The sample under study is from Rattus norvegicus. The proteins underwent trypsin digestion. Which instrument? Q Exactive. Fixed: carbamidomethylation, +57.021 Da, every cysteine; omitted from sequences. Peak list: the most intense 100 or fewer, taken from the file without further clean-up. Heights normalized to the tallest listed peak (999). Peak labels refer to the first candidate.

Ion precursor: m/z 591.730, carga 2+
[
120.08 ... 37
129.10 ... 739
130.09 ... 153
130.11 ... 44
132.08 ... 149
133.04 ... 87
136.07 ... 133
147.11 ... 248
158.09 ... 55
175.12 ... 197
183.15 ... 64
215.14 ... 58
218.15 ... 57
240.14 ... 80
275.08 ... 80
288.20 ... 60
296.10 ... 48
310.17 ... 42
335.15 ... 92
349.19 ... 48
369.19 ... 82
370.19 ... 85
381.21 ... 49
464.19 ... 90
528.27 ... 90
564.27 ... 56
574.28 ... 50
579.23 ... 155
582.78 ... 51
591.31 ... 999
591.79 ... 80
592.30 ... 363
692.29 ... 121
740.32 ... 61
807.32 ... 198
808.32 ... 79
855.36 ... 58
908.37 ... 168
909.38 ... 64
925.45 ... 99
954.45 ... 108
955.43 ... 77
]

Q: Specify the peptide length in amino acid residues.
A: 9 residues long.

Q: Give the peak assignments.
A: 175.12 (y1) | 335.15 (y2) | 464.19 (y3) | 579.23 (y4) | 692.29 (y5) | 807.32 (y6) | 908.37 (y7) | 275.08 (b2) | 158.09 (y1-NH3) | 133.04 (immonium C(cam)) | 808.32 (y6 M+1)

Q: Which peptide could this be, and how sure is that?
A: NCTDIDECR (confident)

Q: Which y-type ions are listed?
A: y1, y2, y3, y4, y5, y6 and y7.